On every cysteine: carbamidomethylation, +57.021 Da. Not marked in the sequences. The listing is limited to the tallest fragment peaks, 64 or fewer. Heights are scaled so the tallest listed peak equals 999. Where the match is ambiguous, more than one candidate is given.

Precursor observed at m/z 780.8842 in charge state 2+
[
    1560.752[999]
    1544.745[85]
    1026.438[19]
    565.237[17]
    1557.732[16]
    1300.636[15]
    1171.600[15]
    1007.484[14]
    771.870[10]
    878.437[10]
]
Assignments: {"1171.600": "y10", "1300.636": "y11 +E", "1026.438": "b9", "771.870": "parent-H2O^2+", "1560.752": "parent"}
Top hit: PYEGESSYIIFQK
ID confidence: 0.90
PTMs: none
Calculated mass: 1559.7508 Da
Precursor mass error: +2.0 ppm
Intensity explained: 88%
Backbone bonds with an ion: 3 of 12
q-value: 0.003
Organism: Mus musculus
Measured neutral mass: 1559.754 Da

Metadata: Material from Mus musculus was analysed. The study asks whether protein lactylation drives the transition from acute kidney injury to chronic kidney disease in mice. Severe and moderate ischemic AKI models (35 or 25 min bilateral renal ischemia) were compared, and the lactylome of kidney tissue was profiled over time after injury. Sample conditions: material: kidney. Digestion: trypsin. Data were collected on timsTOF Pro. Processing: isotope clusters collapsed and converted to charge 1; other peaks left as measured.